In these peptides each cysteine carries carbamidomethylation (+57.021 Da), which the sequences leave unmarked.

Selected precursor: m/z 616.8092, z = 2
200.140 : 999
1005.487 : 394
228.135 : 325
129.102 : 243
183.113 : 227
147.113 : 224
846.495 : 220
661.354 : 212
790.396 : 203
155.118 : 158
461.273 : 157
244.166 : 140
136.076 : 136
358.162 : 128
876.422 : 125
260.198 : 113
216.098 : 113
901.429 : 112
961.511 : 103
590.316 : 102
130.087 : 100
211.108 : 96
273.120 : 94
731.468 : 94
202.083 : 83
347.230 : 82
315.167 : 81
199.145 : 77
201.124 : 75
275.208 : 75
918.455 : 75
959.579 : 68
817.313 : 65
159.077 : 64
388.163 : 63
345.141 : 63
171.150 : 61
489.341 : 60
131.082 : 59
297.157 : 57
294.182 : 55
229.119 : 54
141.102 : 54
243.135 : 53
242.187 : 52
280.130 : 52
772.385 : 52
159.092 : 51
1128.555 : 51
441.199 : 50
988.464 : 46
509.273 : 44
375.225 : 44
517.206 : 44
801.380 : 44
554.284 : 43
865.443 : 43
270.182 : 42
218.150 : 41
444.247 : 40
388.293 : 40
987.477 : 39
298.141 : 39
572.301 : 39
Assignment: NLSQEAENSLK
Confidence: 99%
Elemental formula: C50H85N15O21 | Calculated monoisotopic mass: 1231.6044 Da | Mass error: -0.5 ppm | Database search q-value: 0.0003 | Protein: AlgX/AlgJ SGNH hydrolase-like domain-containing protein (HMPREF0397_1937, D5RFF2) | Position in protein: 286-296 | Protein's organism: Fusobacterium nucleatum | Order not shown by the fragments: N1-L2
What each peak is: a2 = 200.14, y9 = 1005.49, b2 = 228.14, y1-18 = 129.10, internal LS-18 = 183.11, y1 = 147.11, y6 = 661.35, y7 = 790.40, y4 = 461.27, y2 = 260.20, internal SQ = 216.10, y8-17 = 901.43, y5 = 590.32, y1-17 = 130.09, b2-17 = 211.11, internal NS = 202.08, y3 = 347.23, b3 = 315.17, internal LS = 201.12, y8 = 918.46, internal SQE = 345.14, b3-18 = 297.16, y2-18 = 242.19, y7-18 = 772.39, y9-17 = 988.46, y4-17 = 444.25, y9-18 = 987.48, b3-17 = 298.14, y5-18 = 572.30

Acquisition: Species: Fusobacterium nucleatum subsp. nucleatum ATCC 23726. Recorded for this sample: strain: ATCC 23726; material: cells; genome: NZ_CP028109.1. The proteins had been digested by trypsin. Acquisition: HCD on Orbitrap Fusion.